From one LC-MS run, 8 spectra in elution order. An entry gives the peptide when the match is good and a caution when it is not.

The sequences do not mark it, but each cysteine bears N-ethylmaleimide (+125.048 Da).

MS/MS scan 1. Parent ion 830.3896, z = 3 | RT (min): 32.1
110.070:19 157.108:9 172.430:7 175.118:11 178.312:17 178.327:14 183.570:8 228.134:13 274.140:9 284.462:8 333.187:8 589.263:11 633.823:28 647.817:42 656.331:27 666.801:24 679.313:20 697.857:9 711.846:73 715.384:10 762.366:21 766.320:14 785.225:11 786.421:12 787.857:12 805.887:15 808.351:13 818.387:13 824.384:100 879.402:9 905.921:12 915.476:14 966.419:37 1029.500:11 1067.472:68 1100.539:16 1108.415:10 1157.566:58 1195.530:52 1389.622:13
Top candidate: RQPYAVAENAGHQTSAESW[Oxidation]GTGR
ID confidence: 0.70
Close rivals: none of these - 0.30
Peak assignments:
175.12  y1
333.19  y3
679.31  y6
808.35  y7
879.40  y8
966.42  y9
1067.47  y10
1195.53  y11
666.80  y12++
1389.62  y13
787.86  y15++
715.38  b6
786.42  b7
915.48  b8
1029.50  b9
1100.54  b10
1157.57  b11
647.82  b12++
711.85  b13++
762.37  b14++
805.89  b15++
905.92  b17++
157.11  y1-H2O
589.26  y11-H2O++
824.38  precursor-H2O+++
110.07  imm. H

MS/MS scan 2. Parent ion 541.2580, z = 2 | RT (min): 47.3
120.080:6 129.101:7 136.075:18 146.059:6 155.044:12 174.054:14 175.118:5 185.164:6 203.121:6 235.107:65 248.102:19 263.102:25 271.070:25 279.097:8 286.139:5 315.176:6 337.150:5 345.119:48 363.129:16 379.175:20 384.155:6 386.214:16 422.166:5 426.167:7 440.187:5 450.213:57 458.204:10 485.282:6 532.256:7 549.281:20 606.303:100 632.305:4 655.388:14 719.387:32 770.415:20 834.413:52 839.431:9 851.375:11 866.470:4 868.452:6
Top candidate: GW[Trp->Kynurenin]DLGVAGM[Oxidation]R
ID confidence: 0.90
Close rivals: none
Modified residues: oxidation to kynurenine on W2 and oxidation on M9; Mass error: -0.7 ppm; Intensity explained: 64%
Peak assignments:
175.12  y1
379.18  y3
450.21  y4
549.28  y5
606.30  y6
719.39  y7
834.41  y8
248.10  b2
363.13  b3
632.31  b6
315.18  y3-CH4SO
386.21  y4-CH4SO
485.28  y5-CH4SO
655.39  y7-CH4SO
770.42  y8-CH4SO
345.12  b3-H2O
458.20  b4-H2O
532.26  precursor-H2O++
286.14  int DLG

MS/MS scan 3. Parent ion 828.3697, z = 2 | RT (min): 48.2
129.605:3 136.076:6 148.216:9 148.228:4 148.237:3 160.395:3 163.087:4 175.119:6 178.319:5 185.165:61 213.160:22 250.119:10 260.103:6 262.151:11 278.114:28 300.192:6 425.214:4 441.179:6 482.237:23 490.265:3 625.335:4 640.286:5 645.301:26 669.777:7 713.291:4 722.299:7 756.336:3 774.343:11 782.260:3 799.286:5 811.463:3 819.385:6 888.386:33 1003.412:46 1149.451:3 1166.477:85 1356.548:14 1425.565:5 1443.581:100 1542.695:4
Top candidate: LVSW[Trp->Kynurenin]YDNEYGYSR
ID confidence: 0.90
Close rivals: none
Modified residues: oxidation to kynurenine on W4; Mass error: -0.9 ppm; Intensity explained: 90%
Peak assignments:
175.12  y1
262.15  y2
425.21  y3
482.24  y4
645.30  y5
774.34  y6
888.39  y7
1003.41  y8
1166.48  y9
1356.55  y10
1443.58  y11
722.30  y11++
213.16  b2
300.19  b3
490.27  b4
756.34  y6-H2O
1149.45  y9-NH3
669.78  y10-H2O++
1425.57  y11-H2O
713.29  y11-H2O++
185.17  a2
250.12  int SW[Trp->Kynurenin]-CO
260.10  int SW[Trp->Kynurenin]-H2O
278.11  int SW[Trp->Kynurenin]
441.18  int SW[Trp->Kynurenin]Y
136.08  imm. Y

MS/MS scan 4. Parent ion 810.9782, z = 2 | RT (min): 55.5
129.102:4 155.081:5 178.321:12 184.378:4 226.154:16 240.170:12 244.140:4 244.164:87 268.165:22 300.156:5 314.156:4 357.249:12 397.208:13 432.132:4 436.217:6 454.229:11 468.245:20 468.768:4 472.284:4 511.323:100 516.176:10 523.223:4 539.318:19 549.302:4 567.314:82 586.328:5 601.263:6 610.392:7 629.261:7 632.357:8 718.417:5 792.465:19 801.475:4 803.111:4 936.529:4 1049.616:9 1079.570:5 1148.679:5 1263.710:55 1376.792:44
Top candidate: IATSGRPGPVLVDLPK as its M+1 isotope
ID confidence: 0.90
Close rivals: none
Modified residues: none; Intensity explained: 44%
Peak assignments:
244.16  y2
357.25  y3
718.42  y14++
586.33  b6
936.53  b10
468.77  b10++
1049.62  b11
1148.68  b12
1263.71  b13
632.36  b13++
1376.79  b14
129.10  y1-H2O
226.15  y2-H2O
268.17  b3-H2O
801.48  precursor-H2O++
155.08  int PG

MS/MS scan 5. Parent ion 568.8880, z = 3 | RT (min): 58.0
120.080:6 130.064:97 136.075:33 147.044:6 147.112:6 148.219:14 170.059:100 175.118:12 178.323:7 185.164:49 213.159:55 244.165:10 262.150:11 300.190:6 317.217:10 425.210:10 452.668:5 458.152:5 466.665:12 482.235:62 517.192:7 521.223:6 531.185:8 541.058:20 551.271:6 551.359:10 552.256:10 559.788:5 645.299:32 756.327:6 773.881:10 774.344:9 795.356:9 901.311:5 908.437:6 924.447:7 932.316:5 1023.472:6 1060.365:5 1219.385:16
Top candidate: LVSWYDNEYGYSR with an iron(III) ion in place of three protons (+52.911 Da) (unlocalised)
ID confidence: 0.90
Close rivals: none
Peak assignments:
175.12  y1
262.15  y2
425.21  y3
482.24  y4
645.30  y5
774.34  y6
1219.39  y9
213.16  b2
300.19  b3
1060.37  b8
756.33  y6-H2O
185.16  a2
136.08  imm. Y

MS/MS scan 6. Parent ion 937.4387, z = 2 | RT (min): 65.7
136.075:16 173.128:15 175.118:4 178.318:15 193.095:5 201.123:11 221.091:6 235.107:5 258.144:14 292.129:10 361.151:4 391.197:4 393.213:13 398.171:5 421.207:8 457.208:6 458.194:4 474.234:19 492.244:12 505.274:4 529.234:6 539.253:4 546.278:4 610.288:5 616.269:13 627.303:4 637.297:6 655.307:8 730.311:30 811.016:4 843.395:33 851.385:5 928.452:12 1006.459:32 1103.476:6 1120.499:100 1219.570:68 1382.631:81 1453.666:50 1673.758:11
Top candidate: SLGYAYVNYLNSAD[Dehydrated]GER
ID confidence: 0.55
Close rivals: SLGYAYVNYLNSADGE[Dehydrated]R - 0.30; none of these - 0.15
Positional isomers that this scan does not fully resolve.
Peak assignments for the leading candidate:
175.12  y1
458.19  y4
529.23  y5
616.27  y6
730.31  y7
843.40  y8
1006.46  y9
1120.50  y10
1219.57  y11
610.29  y11++
1382.63  y12
1453.67  y13
1673.76  y15
201.12  b2
258.14  b3
421.21  b4
492.24  b5
655.31  b6
1103.48  y10-NH3
474.23  b5-H2O
637.30  b6-H2O
851.39  b8-NH3
173.13  a2
393.21  a4
193.10  int GY-CO
221.09  int GY
235.11  int YA
292.13  int GYA
391.20  int NYL
398.17  int YAY
136.08  imm. Y

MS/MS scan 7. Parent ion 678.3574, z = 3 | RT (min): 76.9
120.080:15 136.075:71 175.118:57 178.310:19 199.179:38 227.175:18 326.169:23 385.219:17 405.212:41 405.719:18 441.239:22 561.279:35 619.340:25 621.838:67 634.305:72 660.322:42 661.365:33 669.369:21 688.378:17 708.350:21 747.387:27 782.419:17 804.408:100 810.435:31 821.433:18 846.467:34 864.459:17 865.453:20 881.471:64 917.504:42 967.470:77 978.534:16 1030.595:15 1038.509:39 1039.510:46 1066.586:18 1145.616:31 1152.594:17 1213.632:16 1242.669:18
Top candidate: IINEPTAAAIAYGLGEATEK as its M+1 isotope
ID confidence: 0.90
Close rivals: none
Modified residues: none; Intensity explained: 47%
Peak assignments:
634.31  y6
747.39  y7
804.41  y8
967.47  y9
1038.51  y10
227.18  b2
810.44  b8
881.47  b9
199.18  a2
405.21  int IAYG
136.08  imm. Y
1039.51  y10 isotope

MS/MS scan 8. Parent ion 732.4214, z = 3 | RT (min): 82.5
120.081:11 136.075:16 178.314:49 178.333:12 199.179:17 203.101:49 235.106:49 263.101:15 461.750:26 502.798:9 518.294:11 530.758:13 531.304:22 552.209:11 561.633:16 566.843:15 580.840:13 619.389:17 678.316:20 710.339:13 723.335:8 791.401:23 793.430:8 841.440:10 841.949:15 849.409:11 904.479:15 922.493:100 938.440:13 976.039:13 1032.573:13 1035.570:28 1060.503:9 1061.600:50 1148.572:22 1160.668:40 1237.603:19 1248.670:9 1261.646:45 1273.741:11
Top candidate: LLGHVVISQGGVLPNIHSELL
ID confidence: 0.90
Close rivals: none
Modified residues: none; Mass error: -2.3 ppm; Intensity explained: 48%; Cleavage: one end was not made by the enzyme
Peak assignments:
922.49  y8
461.75  y8++
1035.57  y9
518.29  y9++
1248.67  y12
619.39  b6
502.80  b10++
1061.60  b11
531.30  b11++
1160.67  b12
580.84  b12++
1273.74  b13
976.04  b19++
1032.57  b20++
904.48  y8-H2O
199.18  a2
678.32  int PNIHSE

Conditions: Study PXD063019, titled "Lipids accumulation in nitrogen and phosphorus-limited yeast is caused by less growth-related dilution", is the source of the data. Species listed for the study: Yarrowia lipolytica and Rhodotorula toruloides. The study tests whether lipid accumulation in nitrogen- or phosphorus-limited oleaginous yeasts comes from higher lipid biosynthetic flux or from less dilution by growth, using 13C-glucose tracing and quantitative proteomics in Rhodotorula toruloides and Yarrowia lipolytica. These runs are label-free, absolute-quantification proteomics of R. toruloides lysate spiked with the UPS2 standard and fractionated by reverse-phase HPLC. Recorded for this sample: strain: IFO0880; material: cells; method: label-free data-dependent acquisition, Orbitrap Fusion Lumos. Protein digestion was performed with trypsin. Frag. method: HCD.